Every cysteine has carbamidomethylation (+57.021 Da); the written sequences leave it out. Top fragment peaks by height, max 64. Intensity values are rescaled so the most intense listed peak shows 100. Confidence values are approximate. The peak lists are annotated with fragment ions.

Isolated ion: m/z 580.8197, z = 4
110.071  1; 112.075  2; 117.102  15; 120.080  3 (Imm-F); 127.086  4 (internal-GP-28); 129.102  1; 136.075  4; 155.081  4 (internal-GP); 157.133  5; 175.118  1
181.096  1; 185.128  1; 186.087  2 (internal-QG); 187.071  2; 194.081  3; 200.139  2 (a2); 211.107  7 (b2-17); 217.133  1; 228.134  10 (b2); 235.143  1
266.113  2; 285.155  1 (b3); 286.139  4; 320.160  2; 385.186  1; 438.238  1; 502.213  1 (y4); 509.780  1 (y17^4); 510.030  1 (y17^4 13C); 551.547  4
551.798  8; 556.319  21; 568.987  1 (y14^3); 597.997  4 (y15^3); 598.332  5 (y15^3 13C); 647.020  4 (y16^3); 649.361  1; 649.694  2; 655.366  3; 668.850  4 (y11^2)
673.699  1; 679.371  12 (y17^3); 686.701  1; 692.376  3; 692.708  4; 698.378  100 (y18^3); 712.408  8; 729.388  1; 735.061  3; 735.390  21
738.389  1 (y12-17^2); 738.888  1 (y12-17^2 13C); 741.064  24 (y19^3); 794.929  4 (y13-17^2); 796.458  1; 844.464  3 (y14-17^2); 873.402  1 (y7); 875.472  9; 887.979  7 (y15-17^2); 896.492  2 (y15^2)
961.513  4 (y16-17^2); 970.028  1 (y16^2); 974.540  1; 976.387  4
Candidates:
1. VQGPFSVIRPPLRSQRPQEE, probability 90%
Calculated mass: 2319.2448 Da
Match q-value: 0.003
Neutral mass: 2319.250 Da
Peptide ends: one end was not made by the enzyme

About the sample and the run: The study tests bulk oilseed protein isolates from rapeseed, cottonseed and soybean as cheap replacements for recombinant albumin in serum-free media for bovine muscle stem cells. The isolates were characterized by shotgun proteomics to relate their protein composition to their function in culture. Recorded for this sample: organism: Brassica napus; material: rapeseed protein isolate; extract: alkaline extraction, acid precipitation, soluble at pH 7.2, ultrafiltration 3 kDa. Digestion: trypsin. Instrument: Orbitrap Exploris 480 (fragmentation by HCD).